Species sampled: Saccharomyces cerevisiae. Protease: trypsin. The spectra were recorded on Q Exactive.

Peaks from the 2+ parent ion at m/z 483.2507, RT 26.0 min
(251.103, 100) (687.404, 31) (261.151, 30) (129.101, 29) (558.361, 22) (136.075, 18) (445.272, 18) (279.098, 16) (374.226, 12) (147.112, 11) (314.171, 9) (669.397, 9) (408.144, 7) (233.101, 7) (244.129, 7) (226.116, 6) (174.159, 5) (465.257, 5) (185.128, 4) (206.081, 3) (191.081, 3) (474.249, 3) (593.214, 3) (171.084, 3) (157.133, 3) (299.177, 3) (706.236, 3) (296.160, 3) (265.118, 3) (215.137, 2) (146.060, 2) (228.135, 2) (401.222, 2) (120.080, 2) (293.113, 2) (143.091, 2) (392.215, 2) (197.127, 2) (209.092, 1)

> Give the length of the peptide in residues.
Residues: 8.

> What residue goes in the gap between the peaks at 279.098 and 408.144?
The observed gap, 129.046, agrees with the residue mass of glutamate (E), 129.043.

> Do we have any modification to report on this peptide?
No modification to report.

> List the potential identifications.
DYELAINK
Probability correct: 99%

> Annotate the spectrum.
129.101 = y1-H2O, 136.075 = immonium Y, 147.112 = y1, 157.133 = internal LA-CO, 185.128 = internal LA, 228.135 = internal IN, 244.129 = y2-NH3, 251.103 = a2, 261.151 = y2, 265.118 = internal YE-CO, 279.098 = b2, 293.113 = internal YE, 296.160 = internal ELA-H2O, 314.171 = internal ELA, 408.144 = b3, 445.272 = y4, 474.249 = precursor-H2O^2, 558.361 = y5, 669.397 = y6-H2O, 687.404 = y6

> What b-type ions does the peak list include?
b2 and b3.

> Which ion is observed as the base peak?
The ion a2 gives the peak at m/z 251.103; it corresponds to the first 2 residues (DY), charge 1+, minus CO.

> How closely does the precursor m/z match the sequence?
From the calculated m/z, 483.2506, an error of +0.3 ppm follows.

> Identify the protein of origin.
Small glutamine-rich tetratricopeptide repeat-containing protein 2 (SGT2, Q12118), residues 117 to 124.